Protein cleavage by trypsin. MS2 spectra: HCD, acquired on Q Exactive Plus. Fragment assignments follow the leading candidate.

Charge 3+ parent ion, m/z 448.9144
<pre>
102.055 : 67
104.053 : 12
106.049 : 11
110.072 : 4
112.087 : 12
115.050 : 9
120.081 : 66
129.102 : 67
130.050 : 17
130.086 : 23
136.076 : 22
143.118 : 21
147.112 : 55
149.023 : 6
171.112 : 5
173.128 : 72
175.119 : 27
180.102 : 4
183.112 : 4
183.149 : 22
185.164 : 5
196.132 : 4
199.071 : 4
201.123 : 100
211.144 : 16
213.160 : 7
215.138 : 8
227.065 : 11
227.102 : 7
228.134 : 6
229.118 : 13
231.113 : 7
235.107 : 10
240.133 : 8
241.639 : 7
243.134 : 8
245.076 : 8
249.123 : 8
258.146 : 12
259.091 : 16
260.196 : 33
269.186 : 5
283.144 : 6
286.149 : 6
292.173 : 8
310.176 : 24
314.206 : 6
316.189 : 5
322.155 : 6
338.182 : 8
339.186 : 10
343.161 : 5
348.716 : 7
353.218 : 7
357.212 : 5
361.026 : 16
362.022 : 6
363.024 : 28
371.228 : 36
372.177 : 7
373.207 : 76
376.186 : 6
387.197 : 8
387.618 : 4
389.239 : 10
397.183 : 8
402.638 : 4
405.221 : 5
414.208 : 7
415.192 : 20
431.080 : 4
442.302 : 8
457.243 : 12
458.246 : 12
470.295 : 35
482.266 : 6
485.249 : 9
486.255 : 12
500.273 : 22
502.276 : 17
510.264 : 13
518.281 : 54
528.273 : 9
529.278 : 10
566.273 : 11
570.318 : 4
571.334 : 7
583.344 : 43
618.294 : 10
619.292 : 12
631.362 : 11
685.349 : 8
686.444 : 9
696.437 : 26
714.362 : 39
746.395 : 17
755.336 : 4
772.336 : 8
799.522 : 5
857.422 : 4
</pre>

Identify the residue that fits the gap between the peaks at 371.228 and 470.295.
The residue matching the gap of 99.067 is valine (V), residue mass 99.068.

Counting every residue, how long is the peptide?
A total of 11 residues.

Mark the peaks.
147.11 [y1 +K] | 260.20 [y2 +L] | 389.24 [y3 +E] | 518.28 [y4 +E] | 631.36 [y5 +I] | 316.19 [y5^2] | 746.40 [y6 +D] | 258.15 [b2 +KE] | 371.23 [b3 +L] | 470.30 [b4 +V] | 714.36 [b6 +ED] | 129.10 [y1-H2O] | 130.09 [y1-NH3] | 500.27 [y4-H2O] | 857.42 [y7-H2O] | 240.13 [b2-H2O] | 353.22 [b3-H2O] | 405.22 [b7-H2O^2] | 442.30 [a4] | 372.18 [internal IEE] | 102.06 [Imm-E]

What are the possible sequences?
{"KELVEDIEELK": "99%"}

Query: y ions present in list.
y1, y2, y3, y4, y5 and y6.